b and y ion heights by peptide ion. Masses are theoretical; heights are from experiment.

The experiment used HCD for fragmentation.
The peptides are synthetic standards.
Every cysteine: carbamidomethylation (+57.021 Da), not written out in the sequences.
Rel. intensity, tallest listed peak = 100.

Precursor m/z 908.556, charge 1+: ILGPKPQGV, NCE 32
284.197 / 8 b(3), 303.166 / 3 y(3), 381.250 / 5 b(4)
400.219 / 100 y(4), 509.345 / 36 b(5), 528.314 / 12 y(5)
606.397 / 8 b(6), 625.367 / 28 y(6), 682.388 / 81 y(7)
734.456 / 19 b(7), 791.477 / 6 b(8), 795.472 / 20 y(8)

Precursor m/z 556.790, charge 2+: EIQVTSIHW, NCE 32
205.097 / 19 y(1), 243.134 / 8 b(2), 322.164 / 3 y(5)++
342.156 / 77 y(2), 371.193 / 12 b(3), 435.727 / 6 y(7)++
455.240 / 9 y(3), 643.320 / 64 y(5), 742.388 / 36 y(6)
870.447 / 100 y(7)

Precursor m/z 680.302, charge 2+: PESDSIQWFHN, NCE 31
133.061 / 6 y(1), 227.103 / 91 b(2), 270.120 / 100 y(2)
314.135 / 25 b(3), 417.188 / 44 y(3), 429.162 / 36 b(4)
516.194 / 16 b(5), 603.267 / 42 y(4), 614.275 / 8 b(10)++
629.278 / 6 b(6), 731.326 / 27 y(5), 757.336 / 19 b(7)
844.410 / 13 y(6), 931.442 / 27 y(7), 943.416 / 8 b(8)
1046.469 / 17 y(8), 1133.501 / 88 y(9), 1262.544 / 38 y(10)